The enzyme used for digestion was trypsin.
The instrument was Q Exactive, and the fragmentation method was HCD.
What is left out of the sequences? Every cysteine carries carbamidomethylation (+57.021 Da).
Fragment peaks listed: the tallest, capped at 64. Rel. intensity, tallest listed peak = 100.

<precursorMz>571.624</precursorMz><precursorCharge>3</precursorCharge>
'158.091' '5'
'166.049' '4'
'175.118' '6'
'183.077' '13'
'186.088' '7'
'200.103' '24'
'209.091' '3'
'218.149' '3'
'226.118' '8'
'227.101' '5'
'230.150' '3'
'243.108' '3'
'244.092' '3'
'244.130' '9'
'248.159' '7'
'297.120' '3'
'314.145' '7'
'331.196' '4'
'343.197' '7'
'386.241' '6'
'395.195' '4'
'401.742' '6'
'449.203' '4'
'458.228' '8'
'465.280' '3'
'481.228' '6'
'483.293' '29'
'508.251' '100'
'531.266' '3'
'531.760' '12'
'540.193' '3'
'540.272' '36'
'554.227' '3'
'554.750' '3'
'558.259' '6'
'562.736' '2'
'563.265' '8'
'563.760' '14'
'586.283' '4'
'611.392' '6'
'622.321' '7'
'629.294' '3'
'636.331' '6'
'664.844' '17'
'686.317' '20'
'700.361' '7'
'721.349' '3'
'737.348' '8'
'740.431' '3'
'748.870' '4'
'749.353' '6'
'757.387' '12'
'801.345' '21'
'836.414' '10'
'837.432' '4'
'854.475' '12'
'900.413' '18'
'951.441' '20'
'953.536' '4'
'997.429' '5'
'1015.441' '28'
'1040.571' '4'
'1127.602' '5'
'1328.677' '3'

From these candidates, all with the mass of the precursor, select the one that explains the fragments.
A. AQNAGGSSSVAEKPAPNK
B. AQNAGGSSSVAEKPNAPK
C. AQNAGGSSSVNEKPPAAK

C fits best. For the b and y ions, the match counts are 11 for A, 11 for B and 16 for C.

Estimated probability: 99%
Interpreted peaks: b2-NH3 at 183.077, AGG internal at 186.088, b2 at 200.103, y2 at 218.149, NAG internal at 243.108, b3-NH3 at 297.120, b3 at 314.145, y4 at 386.241, y5 at 483.293, y6 at 611.392, y13²⁺ at 636.331, y14²⁺ at 664.844, y15²⁺ at 700.361, y7 at 740.431, y16-NH3²⁺ at 748.870, y16²⁺ at 757.387, y8 at 854.475, y9 at 953.536, y10 at 1040.571, y11 at 1127.602, y14 at 1328.677
Probably co-isolated: KDVDGAYM(+15.99)TK (2+, m/z 572.27): b2 at 244.130, y2 at 248.159, b3 at 343.197, y3 at 395.195, y4 at 558.259, b6 at 586.283, y5 at 629.294, y6 at 686.317, y7 at 801.345, y8 at 900.413, b9 at 997.429, y9 at 1015.441